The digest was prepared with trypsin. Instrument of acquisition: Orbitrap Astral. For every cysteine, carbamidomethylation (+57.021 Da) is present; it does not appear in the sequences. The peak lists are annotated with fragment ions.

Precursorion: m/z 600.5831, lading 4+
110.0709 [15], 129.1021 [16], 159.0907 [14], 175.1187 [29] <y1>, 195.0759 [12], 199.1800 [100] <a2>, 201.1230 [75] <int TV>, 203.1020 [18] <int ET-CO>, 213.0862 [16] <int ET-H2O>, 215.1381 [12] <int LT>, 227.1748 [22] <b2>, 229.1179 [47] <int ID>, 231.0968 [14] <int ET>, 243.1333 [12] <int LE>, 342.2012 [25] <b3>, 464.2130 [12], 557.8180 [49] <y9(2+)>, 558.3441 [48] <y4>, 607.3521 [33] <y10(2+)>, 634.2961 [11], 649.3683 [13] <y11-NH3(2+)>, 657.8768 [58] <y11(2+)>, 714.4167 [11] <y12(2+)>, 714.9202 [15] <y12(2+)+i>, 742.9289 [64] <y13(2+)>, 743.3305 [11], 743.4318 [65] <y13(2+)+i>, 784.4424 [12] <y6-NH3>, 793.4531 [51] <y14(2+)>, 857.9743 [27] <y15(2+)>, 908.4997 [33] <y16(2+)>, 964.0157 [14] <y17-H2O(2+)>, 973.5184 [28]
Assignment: LIDLETETGLTVAEIKDINRR [near certain, 99%]
PTMs: none
Chemical formula: C103H179N29O36
Theoretical neutral mass: 2398.3068 Da
Intensity explained: 88%
Bond coverage: 12 of 20
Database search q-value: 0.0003
Observed mass: 2398.303 Da